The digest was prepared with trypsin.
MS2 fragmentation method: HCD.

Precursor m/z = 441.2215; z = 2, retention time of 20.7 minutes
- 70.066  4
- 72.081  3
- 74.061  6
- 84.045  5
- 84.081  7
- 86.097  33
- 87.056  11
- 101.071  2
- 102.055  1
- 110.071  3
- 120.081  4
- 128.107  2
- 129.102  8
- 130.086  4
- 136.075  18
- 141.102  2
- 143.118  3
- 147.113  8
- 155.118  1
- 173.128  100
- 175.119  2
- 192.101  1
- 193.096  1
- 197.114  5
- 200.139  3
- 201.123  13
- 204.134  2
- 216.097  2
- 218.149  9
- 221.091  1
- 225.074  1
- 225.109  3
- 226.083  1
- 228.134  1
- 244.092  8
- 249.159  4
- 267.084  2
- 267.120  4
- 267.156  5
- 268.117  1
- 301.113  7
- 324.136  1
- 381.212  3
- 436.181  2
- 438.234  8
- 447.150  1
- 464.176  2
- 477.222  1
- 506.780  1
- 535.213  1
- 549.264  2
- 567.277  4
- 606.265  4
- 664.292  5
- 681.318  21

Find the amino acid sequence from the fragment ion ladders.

The neutral mass calculated from the precursor m/z 441.2215 and charge 2+ is 880.428 Da.

Starting from water plus a proton (19.018), the y series reads from the C-terminus:
y1 147.113: +128.095 = K
y2 218.149: +71.036 = A
y3 381.212: +163.063 = Y
y4 438.234: +57.022 = G
y5 567.277: +129.043 = E
y6 681.318: +114.041 = N
Last y ion to MH+: 200.12 = possibly L/I + S, or T + V (order not shown)

We read the b series from the N-terminus, starting from a proton (1.007):
b2 201.123: +200.116 = possibly L/I + S, or T + V (order not shown)
b? 664.292: +463.169 = unidentified residues
From the last b ion to the whole peptide (MH+ - H2O): 199.13 = possibly A + K (order not shown)

Combined: <200.116>NEGYAK. These steps give only the mass of each gap.

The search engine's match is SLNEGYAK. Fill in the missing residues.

200.116 = SL (calculated 200.116)
Total: 880.429 Da calculated, 880.428 Da from the precursor.

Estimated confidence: 0.99
Marked peaks: E-18 immonium = 84.045, K-17 immonium = 84.081, L/I immonium = 86.097, N immonium = 87.056, E immonium = 102.055, y1-18 = 129.102, y1-17 = 130.086, Y immonium = 136.075, y1 = 147.113, a2 = 173.128, internal-GY-28 = 193.096, y2-18 = 200.139, b2 = 201.123, internal-NE-28 = 216.097, y2 = 218.149, internal-GY = 221.091, internal-NE-18 = 226.083, internal-LN = 228.134, internal-NE = 244.092, internal-NEG = 301.113, y3 = 381.212, y4 = 438.234, internal-NEGY = 464.176, y5-18 = 549.264, y5 = 567.277, b6 = 664.292, y6 = 681.318